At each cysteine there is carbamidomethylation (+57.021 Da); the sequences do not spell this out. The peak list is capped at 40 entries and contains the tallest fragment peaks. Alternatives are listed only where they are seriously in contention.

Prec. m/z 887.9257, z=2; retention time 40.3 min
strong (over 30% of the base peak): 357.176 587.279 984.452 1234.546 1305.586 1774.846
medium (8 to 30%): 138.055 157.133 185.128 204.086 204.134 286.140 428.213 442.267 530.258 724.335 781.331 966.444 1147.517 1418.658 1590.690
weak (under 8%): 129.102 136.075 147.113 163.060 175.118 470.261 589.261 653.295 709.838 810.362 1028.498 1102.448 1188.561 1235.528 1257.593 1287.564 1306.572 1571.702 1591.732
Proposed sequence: AIGDIASYPYHGPGGDGK (prob. 99%)
Molecular formula: C79H115N21O26; Monoisotopic mass: 1773.8322 Da; Mass error: +2.6 ppm; Matched intensity: 84%; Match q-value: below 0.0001; Neutral mass: 1773.837 Da; Order not shown by the fragments: A1-I2, G3-D4, P9-Y10, P13-D16
Ions assigned: y1-H2O 129.102 | imm Y 136.075 | y1 147.113 | a2 157.133 | b2 185.128 | y2 204.134 | internal IGD 286.140 | b4 357.176 | a5 442.267 | b5 470.261 | y6 530.258 | y7 587.279 | y13^2+ 653.295 | y14^2+ 709.838 | y8 724.335 | y10-H2O 966.444 | y10 984.452 | y11 1147.517 | b11 1188.561 | y12 1234.546 | y13-H2O 1287.564 | y13 1305.586 | y14 1418.658 | b16 1571.702 | p 1774.846

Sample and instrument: The sample comes from Sordaria macrospora. The enzyme used for digestion was trypsin.